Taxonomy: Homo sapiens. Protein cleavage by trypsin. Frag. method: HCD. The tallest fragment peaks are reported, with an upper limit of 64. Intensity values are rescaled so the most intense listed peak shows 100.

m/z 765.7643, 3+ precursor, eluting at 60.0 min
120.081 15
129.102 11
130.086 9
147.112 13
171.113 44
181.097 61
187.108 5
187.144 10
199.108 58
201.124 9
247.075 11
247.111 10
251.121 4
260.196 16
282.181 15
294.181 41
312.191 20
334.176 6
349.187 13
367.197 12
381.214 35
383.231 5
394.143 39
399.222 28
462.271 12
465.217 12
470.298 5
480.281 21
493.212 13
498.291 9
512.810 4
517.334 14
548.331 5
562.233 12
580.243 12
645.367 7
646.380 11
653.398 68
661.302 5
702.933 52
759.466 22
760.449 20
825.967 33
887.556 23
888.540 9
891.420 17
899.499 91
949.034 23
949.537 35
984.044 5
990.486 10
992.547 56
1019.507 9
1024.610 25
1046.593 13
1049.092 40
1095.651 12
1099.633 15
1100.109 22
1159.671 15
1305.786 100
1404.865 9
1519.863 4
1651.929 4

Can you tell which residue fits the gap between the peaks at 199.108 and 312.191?
A gap of 113.083 fits leucine or isoleucine (L/I), residue mass 113.084.

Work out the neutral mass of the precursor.
Neutral mass = 3 × (m/z − 1.00728) = 2294.271 Da.

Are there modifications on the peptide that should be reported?
None.

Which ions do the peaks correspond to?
{"imm F": 120.081, "y1-H2O": 129.102, "y1-NH3": 130.086, "y1": 147.112, "a2": 171.113, "b2-H2O": 181.097, "int(SV)": 187.108, "y3++": 187.144, "b2": 199.108, "int(LS)": 201.124, "int(MD)": 247.075, "y2": 260.196, "int(PLA)": 282.181, "b3-H2O": 294.181, "b3": 312.191, "int(SVF)": 334.176, "b4-H2O": 381.214, "int(FMD)": 394.143, "b4": 399.222, "int(SVFM)": 465.217, "a5": 470.298, "b5-H2O": 480.281, "int(VFMD)": 493.212, "b5": 498.291, "y9++": 512.810, "y5": 517.334, "y10++": 548.331, "b6": 645.367, "y6": 646.380, "y12++": 653.398, "y13++": 702.933, "y7": 759.466, "y14++": 760.449, "y15++": 825.967, "y8": 887.556, "b8": 891.420, "y16++": 899.499, "y17++": 949.034, "y17++ 13C": 949.537, "y18-NH3++": 984.044, "b9": 990.486, "y18++": 992.547, "y9": 1024.610, "y19++": 1049.092, "y10": 1095.651, "y12": 1305.786, "y13": 1404.865}

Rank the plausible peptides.
PTLSVFMDVPLAHKLEGSLLK - 99%

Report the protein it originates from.
Putative aspartate aminotransferase, cytoplasmic 2 (GOT1L1, Q8NHS2), residues 2 to 22.